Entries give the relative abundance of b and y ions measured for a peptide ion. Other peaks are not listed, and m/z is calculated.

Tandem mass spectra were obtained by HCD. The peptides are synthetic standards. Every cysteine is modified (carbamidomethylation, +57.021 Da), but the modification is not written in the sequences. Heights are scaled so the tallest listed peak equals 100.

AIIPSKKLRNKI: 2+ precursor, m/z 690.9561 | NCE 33
{185.1284, 35} b2
{298.2125, 7} b3
{493.8271, 6} y8^2
{530.3409, 6} y4
{542.3535, 100} y9^2
{598.8955, 26} y10^2
{625.4088, 6} b11^2
{643.4250, 5} y5
{771.5200, 9} y6
{899.6149, 4} y7
{986.6469, 7} y8
{1083.6997, 83} y9
{1196.7838, 8} y10

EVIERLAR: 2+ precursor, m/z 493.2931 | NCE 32
{175.1190, 100} y1
{229.1183, 47} b2
{246.1561, 15} y2
{258.1743, 82} y4^2
{314.1767, 3} b5^2
{322.6956, 7} y5^2
{342.2024, 6} b3
{359.2401, 25} y3
{370.7187, 23} b6^2
{379.2376, 21} y6^2
{428.7718, 95} y7^2
{471.2449, 1} b4
{515.3412, 5} y4
{627.3461, 58} b5
{644.3839, 4} y5
{740.4301, 62} b6
{757.4679, 7} y6
{811.4672, 25} b7
{856.5363, 1} y7

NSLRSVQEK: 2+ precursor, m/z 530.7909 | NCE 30
{147.1128, 74} y1
{202.0822, 8} b2
{276.1554, 41} y2
{329.1876, 5} b6^2
{393.2169, 5} b7^2
{404.2140, 7} y3
{430.2534, 6} y7^2
{457.7382, 4} b8^2
{471.2674, 8} b4
{473.7694, 28} y8^2
{590.3144, 8} y5
{657.3679, 50} b6
{746.4155, 5} y6
{785.4265, 100} b7
{859.4996, 15} y7
{914.4690, 96} b8

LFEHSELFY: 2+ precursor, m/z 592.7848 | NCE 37
{182.0812, 100} y1
{261.1598, 8} b2
{264.1343, 1} b4^2
{307.6503, 1} b5^2
{329.1496, 24} y2
{372.1716, 3} b6^2
{390.2024, 3} b3
{428.7136, 1} b7^2
{527.2612, 16} b4
{614.2933, 17} b5
{743.3359, 45} b6
{795.3672, 1} y6
{856.4199, 17} b7
{1003.4883, 2} b8

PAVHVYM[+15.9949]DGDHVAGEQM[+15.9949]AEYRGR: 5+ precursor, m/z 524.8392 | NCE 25
{169.0972, 4} b2
{203.1159, 4} b4^2
{252.6501, 5} b5^2
{276.1561, 7} y4^2
{334.1818, 9} b6^2
{404.8524, 5} y10^3
{405.2245, 25} b4
{407.6995, 5} b7^2
{413.5135, 45} b11^3
{446.5363, 28} b12^3
{461.5542, 8} y12^3
{465.2129, 5} b8^2
{470.2153, 13} b13^3
{504.2929, 9} b5
{507.2405, 14} y13^3
{513.7429, 5} y8^2
{551.2371, 8} b10^2
{564.5900, 11} y15^3
{602.9323, 11} y16^3
{606.7750, 44} y10^2
{619.7666, 42} b11^2
{642.2935, 100} y11^2
{651.9441, 24} y17^3
{691.8277, 13} y12^2
{706.2986, 19} y18^3
{739.3214, 9} y19^3

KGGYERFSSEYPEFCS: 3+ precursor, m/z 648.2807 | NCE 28
{106.0499, 6} y1
{136.0744, 5} Y immonium
{266.0805, 26} y2
{346.1797, 2} b6^2
{413.1489, 4} y3
{571.2673, 11} b10^2
{652.7990, 50} b11^2
{701.3253, 10} b12^2
{765.8466, 100} b13^2
{839.3808, 55} b14^2
{919.3961, 5} b15^2
{1141.5272, 3} b10
{1304.5906, 6} b11

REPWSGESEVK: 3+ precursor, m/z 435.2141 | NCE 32
{147.1128, 79} y1
{246.1812, 75} y2
{285.1452, 5} b4^2
{286.1510, 100} b2
{383.2037, 50} b3
{462.2558, 60} y4
{569.2831, 51} b4
{591.2985, 28} y5
{648.3199, 82} y6
{656.3151, 8} b5
{713.3365, 9} b6
{735.3519, 74} y7